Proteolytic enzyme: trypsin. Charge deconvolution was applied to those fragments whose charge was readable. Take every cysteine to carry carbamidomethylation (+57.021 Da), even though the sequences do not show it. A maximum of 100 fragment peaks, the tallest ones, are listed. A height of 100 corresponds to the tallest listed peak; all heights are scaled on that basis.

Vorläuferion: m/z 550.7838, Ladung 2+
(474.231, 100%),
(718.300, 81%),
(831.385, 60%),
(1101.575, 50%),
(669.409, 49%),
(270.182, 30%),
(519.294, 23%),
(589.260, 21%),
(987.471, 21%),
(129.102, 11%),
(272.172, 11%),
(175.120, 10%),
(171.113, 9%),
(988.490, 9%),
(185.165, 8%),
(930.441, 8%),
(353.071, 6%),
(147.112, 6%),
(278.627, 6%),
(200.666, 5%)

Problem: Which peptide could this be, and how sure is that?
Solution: LGVIEDPSN(+0.98)R
Reliability: good, 95%
Lower-ranked matches: none close

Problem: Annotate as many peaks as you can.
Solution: 171.113 b(2), 175.120 y(1), 270.182 b(3), 474.231 y(4), 589.260 y(5), 718.300 y(6), 831.385 y(7), 987.471 y(9)

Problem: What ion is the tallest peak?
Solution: m/z: 474.231 | Ion: y(4) | Description: the last 4 residues (PSNR), charge 1+

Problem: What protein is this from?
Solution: Endoplasmin (LOC118262141, A0A9R0EES5, Spodoptera frugiperda), residues 493 to 502 (shared; other genes: 3).